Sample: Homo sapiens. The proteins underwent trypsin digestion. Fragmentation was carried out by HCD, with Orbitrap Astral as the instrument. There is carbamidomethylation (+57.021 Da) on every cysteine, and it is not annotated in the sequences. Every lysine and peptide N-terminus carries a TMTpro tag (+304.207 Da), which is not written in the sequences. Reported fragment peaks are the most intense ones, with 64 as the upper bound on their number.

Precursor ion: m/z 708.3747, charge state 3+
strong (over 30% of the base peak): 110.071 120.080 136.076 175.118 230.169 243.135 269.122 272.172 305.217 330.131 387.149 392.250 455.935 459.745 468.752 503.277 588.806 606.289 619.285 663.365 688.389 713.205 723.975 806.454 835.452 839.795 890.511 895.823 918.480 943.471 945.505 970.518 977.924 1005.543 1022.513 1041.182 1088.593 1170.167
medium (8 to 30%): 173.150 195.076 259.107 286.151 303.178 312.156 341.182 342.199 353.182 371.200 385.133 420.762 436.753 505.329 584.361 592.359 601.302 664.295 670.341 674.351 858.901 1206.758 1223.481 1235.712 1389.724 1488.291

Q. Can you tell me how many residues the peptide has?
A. 16 residues long.

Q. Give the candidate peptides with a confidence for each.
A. SLSDQTLEVTAEEIQR, probability 99%

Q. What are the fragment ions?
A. 175.12 [y1] | 286.15 [y2-17] | 303.18 [y2] | 305.22 [intact tag] | 392.25 [b1] | 505.33 [b2] | 592.36 [b3] | 674.35 [y5] | 835.45 [b5] | 918.48 [b6-18] | 945.51 [y8]

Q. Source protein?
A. Centrosomal protein of 41 kDa (CEP41, Q9BYV8), residues 75 to 90.

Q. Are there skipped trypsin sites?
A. There are none.